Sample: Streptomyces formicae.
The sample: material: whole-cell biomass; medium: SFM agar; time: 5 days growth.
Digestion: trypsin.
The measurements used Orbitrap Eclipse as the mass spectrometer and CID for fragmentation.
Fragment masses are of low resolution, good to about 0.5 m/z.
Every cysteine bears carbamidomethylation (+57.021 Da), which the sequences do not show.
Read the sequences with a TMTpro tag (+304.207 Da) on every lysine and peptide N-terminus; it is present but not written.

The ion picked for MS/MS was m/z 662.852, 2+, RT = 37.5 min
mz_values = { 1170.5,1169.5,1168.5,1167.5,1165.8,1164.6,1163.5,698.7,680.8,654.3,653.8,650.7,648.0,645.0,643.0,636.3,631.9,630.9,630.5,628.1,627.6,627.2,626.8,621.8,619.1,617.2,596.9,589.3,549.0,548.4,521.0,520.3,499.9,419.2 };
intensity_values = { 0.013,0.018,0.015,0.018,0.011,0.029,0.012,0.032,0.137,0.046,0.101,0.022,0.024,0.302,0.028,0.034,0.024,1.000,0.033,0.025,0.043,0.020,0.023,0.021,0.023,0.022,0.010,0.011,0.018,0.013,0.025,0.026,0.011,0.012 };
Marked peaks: 653.8: precursor-H2O++
Match: NSGAGLM[+15.9949]AGAR
Match probability: 60%
Next best: none